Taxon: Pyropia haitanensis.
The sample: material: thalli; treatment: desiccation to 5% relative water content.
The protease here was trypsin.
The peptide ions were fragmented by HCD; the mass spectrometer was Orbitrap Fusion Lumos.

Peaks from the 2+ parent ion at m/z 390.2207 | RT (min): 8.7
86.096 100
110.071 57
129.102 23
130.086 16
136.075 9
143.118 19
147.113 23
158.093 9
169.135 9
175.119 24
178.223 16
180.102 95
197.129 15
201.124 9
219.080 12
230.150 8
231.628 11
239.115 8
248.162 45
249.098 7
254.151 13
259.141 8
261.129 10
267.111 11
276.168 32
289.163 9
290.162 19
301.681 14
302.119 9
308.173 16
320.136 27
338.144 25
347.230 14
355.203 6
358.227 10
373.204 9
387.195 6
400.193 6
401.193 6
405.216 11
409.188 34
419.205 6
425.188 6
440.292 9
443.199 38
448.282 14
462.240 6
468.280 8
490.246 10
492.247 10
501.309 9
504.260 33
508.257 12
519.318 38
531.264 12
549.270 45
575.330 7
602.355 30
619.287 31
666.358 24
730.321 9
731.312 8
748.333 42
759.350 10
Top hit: LM(ox)ATVTK, probability 99%
Modifications: oxidation on M2 | Elemental formula: C33H62N8O11S | Calculated monoisotopic mass: 778.4259 Da | Matched intensity: 30% | Cleavages seen: 6 of 6 | Protein: Uncharacterized protein (I4F81_012622, A0ACC3CJL4) | Precursor neutral mass: 778.427 Da | Termini: one end was not made by the enzyme
Fragment ions:
86.096 100 imm(L/I)
110.071 57 ?
129.102 23 y1-H2O
130.086 16 y1-NH3
136.075 9 ?
143.118 19 ?
147.113 23 y1
158.093 9 ?
169.135 9 ?
175.119 24 ?
178.223 16 ?
180.102 95 ?
197.129 15 b2-CH4SO
201.124 9 ?
219.080 12 ?
230.150 8 y2-H2O
231.628 11 ?
239.115 8 ?
248.162 45 y2
249.098 7 ?
254.151 13 ?
259.141 8 ?
261.129 10 b2
267.111 11 ?
276.168 32 ?
289.163 9 ?
290.162 19 ?
301.681 14 ?
302.119 9 ?
308.173 16 ?
320.136 27 ?
338.144 25 ?
347.230 14 y3
355.203 6 ?
358.227 10 ?
373.204 9 ?
387.195 6 ?
400.193 6 ?
401.193 6 ?
405.216 11 ?
409.188 34 ?
419.205 6 ?
425.188 6 ?
440.292 9 ?
443.199 38 ?
448.282 14 y4
462.240 6 ?
468.280 8 ?
490.246 10 ?
492.247 10 ?
501.309 9 y5-H2O
504.260 33 ?
508.257 12 ?
519.318 38 y5
531.264 12 ?
549.270 45 ?
575.330 7 ?
602.355 30 y6-CH4SO
619.287 31 ?
666.358 24 y6
730.321 9 ?
731.312 8 ?
748.333 42 ?
759.350 10 ?